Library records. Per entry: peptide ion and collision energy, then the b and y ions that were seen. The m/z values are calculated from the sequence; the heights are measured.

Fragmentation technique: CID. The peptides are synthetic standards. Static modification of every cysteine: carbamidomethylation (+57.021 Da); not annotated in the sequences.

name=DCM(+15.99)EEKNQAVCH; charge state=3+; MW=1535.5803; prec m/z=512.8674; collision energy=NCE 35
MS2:
(486.213, 999) "y4"
(631.269, 480) "y10++"
(415.176, 310) "y3"
(493.230, 220) "y8++"
(526.195, 200) "b8++"
(561.713, 170) "b9++"
(462.165, 150) "b7++"
(681.185, 130) "b5"
(691.263, 130) "b11++"
(614.271, 120) "y5"
(728.314, 100) "y6"
(156.077, 90) "y1"
(276.065, 90) "b2"
(428.708, 90) "y7++"
(557.751, 90) "y9++"
(552.143, 80) "b4"
(316.107, 70) "y2"
(423.100, 60) "b3"
(611.247, 50) "b10++"
(809.280, 40) "b6"
(364.661, 30) "y6++"
(405.144, 30) "b6++"
(711.284, 30) "y11++"
(243.610, 20) "y4++"
(923.323, 20) "b7"
(307.639, 10) "y5++"

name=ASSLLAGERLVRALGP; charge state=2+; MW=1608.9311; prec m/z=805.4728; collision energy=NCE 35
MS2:
(627.370, 999) "b12++"
(747.941, 639) "b15++"
(719.430, 539) "b14++"
(441.288, 529) "y8++"
(725.467, 460) "y7"
(726.438, 390) "y14++"
(1097.631, 300) "b11"
(885.479, 280) "b9"
(881.568, 260) "y8"
(513.314, 230) "y5"
(998.563, 230) "b10"
(612.383, 220) "y6"
(662.888, 220) "b13++"
(682.922, 210) "y13++"
(626.380, 130) "y12++"
(729.378, 90) "b8"
(1067.632, 90) "y10"
(534.320, 80) "y10++"
(1138.669, 80) "y11"
(472.277, 70) "b5"
(543.314, 60) "b6"
(769.954, 60) "y15++"
(1253.732, 60) "b12"
(569.838, 50) "y11++"
(1251.753, 50) "y12"
(443.243, 40) "b9++"
(549.319, 40) "b11++"
(357.213, 30) "y4"
(359.193, 30) "b4"
(499.785, 30) "b10++"
(600.335, 30) "b7"
(1010.611, 30) "y9"
(505.809, 20) "y9++"
(246.108, 10) "b3"

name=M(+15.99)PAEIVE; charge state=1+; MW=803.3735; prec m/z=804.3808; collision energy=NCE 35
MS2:
(657.345, 999) "y6"
(558.259, 699) "b5"
(445.175, 230) "b4"
(489.255, 50) "y4"
(360.213, 40) "y3"
(245.095, 30) "b2"
(316.133, 30) "b3"
(560.293, 30) "y5"
(247.129, 10) "y2"

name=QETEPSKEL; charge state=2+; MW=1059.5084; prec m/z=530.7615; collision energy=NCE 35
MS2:
(573.324, 999) "y5"
(465.214, 511) "b8++"
(488.199, 155) "b4"
(702.367, 133) "y6"
(803.415, 133) "y7"
(258.108, 89) "b2"
(402.211, 89) "y7++"
(400.693, 67) "b7++"
(800.378, 67) "b7"
(359.156, 44) "b3"
(389.239, 44) "y3"
(466.732, 44) "y8++"
(476.271, 44) "y4"
(261.145, 22) "y2"
(672.284, 22) "b6"
(929.421, 22) "b8"

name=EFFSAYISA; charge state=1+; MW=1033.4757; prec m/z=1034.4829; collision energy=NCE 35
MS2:
(858.403, 999) "b7"
(745.319, 380) "b6"
(945.435, 360) "b8"
(582.256, 60) "b5"
(611.304, 30) "y6"
(424.187, 20) "b3"
(758.372, 20) "y7"
(453.234, 10) "y4"

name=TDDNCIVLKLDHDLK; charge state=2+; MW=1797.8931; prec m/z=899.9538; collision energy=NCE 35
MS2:
(791.917, 999) "y13++"
(1287.625, 756) "b11"
(826.901, 717) "b14++"
(770.359, 704) "b13++"
(734.403, 692) "y12++"
(868.489, 653) "y7"
(981.573, 577) "y8"
(1539.711, 563) "b13"
(512.283, 525) "y4"
(1080.641, 500) "y9"
(740.394, 410) "y6"
(1172.598, 269) "b10"
(818.335, 243) "b7"
(627.310, 218) "y5"
(1193.725, 218) "y10"
(719.266, 115) "b6"
(375.224, 102) "y3"
(606.182, 102) "b5"
(931.419, 102) "b8"
(1424.684, 102) "b12"
(260.197, 77) "y2"
(446.152, 64) "b4"
(677.382, 64) "y11++"
(849.430, 64) "y14++"
(1353.756, 64) "y11"
(712.846, 51) "b12++"
(1059.514, 51) "b9"
(1652.795, 38) "b14"
(332.109, 26) "b3"
(597.366, 26) "y10++"
(644.316, 26) "b11++"
(434.748, 13) "y7++"
(530.261, 13) "b9++"

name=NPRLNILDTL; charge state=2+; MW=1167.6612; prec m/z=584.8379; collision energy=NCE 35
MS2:
(519.291, 999) "b9++"
(821.499, 433) "b7"
(708.415, 391) "b6"
(936.526, 288) "b8"
(233.150, 144) "y2"
(461.261, 144) "y4"
(527.816, 124) "y9++"
(348.177, 103) "y3"
(468.767, 103) "b8++"
(595.331, 93) "b5"
(574.345, 72) "y5"
(212.103, 62) "b2"
(481.288, 62) "b4"
(1037.574, 62) "b9"
(411.253, 41) "b7++"
(368.204, 31) "b3"
(354.711, 21) "b6++"
(688.388, 21) "y6"
(801.472, 21) "y7"
(298.169, 10) "b5++"
(479.290, 10) "y8++"
(957.573, 10) "y8"

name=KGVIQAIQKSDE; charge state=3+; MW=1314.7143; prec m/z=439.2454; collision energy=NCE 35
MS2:
(606.273, 999) "y5"
(355.732, 759) "b7++"
(597.372, 589) "b6"
(584.838, 260) "b11++"
(360.182, 200) "y6++"
(299.190, 180) "b6++"
(263.671, 170) "b5++"
(419.761, 170) "b8++"
(395.701, 140) "y7++"
(478.214, 120) "y4"
(526.335, 110) "b5"
(790.394, 100) "y7"
(398.276, 90) "b4"
(527.324, 90) "b10++"
(719.357, 80) "y6"
(303.640, 70) "y5++"
(710.456, 40) "b7"
(285.192, 30) "b3"
(148.060, 20) "y1"
(459.730, 20) "y8++"
(483.808, 20) "b9++"
(594.317, 20) "y11++"
(350.119, 10) "y3"
(516.272, 10) "y9++"
(565.806, 10) "y10++"

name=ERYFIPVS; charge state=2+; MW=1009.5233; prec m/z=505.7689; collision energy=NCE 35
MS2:
(453.248, 999) "b7++"
(709.367, 939) "b5"
(302.171, 579) "y3"
(403.713, 450) "b6++"
(905.488, 120) "b7"
(449.214, 100) "b3"
(415.255, 30) "y4"
(596.283, 30) "b4"

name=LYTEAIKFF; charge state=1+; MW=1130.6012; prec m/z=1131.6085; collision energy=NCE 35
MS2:
(966.529, 999) "b8"
(691.366, 210) "b6"
(578.282, 170) "b5"
(441.250, 130) "y3"
(819.461, 90) "b7"
(554.334, 40) "y4"
(625.371, 40) "y5"
(855.461, 30) "y7"
(507.245, 10) "b4"
(754.413, 10) "y6"

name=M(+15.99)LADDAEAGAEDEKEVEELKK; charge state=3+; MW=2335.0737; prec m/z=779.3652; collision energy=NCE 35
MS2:
(1038.484, 999) "y19++"
(1002.966, 529) "y18++"
(945.452, 180) "y17++"
(752.380, 170) "y13++"
(887.939, 160) "y16++"
(852.420, 80) "y15++"
(787.899, 70) "y14++"
(1095.491, 70) "b20++"
(261.127, 50) "b2"
(332.164, 40) "b3"
(762.297, 30) "b7"
(447.191, 20) "b4"
(501.795, 20) "y8++"
(562.218, 20) "b5"
(566.316, 20) "y9++"
(623.830, 20) "y10++"
(745.445, 20) "y6"
(874.488, 20) "y7"
(1131.626, 20) "y9"
(517.334, 10) "y4"
(646.377, 10) "y5"
(723.870, 10) "y12++"
(974.902, 10) "b18++"

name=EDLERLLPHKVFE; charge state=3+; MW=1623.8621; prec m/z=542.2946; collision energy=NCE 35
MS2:
(739.412, 999) "b12++"
(756.389, 440) "b6"
(378.706, 240) "y6++"
(690.904, 140) "y11++"
(487.203, 80) "b4"
(522.292, 70) "y4"
(634.362, 70) "y10++"
(869.473, 60) "b7"
(358.161, 50) "b3"
(435.248, 50) "y7++"
(483.766, 50) "b8++"
(659.351, 50) "y5"
(245.077, 40) "b2"
(491.790, 40) "y8++"
(569.840, 40) "y9++"
(748.417, 40) "y12++"
(261.650, 30) "y4++"
(616.343, 30) "b10++"
(643.305, 30) "b5"
(295.129, 20) "y2"
(330.179, 20) "y5++"
(665.878, 20) "b11++"
(552.296, 10) "b9++"

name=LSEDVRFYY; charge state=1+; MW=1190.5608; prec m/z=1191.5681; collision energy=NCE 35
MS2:
(747.382, 999) "y5"
(862.409, 90) "y6"
(700.362, 70) "b6"
(1010.494, 70) "b8"
(648.314, 30) "y4"
(847.431, 20) "b7"
(1078.484, 10) "y8"